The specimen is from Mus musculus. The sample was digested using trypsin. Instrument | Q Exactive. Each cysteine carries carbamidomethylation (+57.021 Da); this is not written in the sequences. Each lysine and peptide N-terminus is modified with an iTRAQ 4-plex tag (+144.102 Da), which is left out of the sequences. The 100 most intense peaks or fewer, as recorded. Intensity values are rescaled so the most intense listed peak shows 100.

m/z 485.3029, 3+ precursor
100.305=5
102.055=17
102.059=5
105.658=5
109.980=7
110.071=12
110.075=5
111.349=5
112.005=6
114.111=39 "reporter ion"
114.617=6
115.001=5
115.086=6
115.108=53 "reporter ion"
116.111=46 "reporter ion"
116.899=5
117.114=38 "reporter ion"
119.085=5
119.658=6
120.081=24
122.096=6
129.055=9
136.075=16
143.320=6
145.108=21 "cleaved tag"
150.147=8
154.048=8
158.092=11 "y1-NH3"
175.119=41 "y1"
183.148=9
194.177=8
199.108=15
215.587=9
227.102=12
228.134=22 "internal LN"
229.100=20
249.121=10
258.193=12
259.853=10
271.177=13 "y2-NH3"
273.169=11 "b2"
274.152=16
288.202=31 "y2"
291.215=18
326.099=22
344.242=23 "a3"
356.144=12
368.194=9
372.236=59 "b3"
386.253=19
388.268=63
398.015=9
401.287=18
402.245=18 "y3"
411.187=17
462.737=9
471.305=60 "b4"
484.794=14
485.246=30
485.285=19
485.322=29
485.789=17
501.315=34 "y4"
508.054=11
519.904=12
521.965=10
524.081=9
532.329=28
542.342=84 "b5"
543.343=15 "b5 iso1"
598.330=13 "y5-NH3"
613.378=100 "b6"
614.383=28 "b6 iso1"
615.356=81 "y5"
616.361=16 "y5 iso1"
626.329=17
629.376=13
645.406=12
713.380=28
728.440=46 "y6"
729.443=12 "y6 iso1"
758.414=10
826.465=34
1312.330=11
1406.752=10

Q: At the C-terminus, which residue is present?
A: Arginine, symbol R.

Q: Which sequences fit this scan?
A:
#1 AGVVAALLNVNLR	secure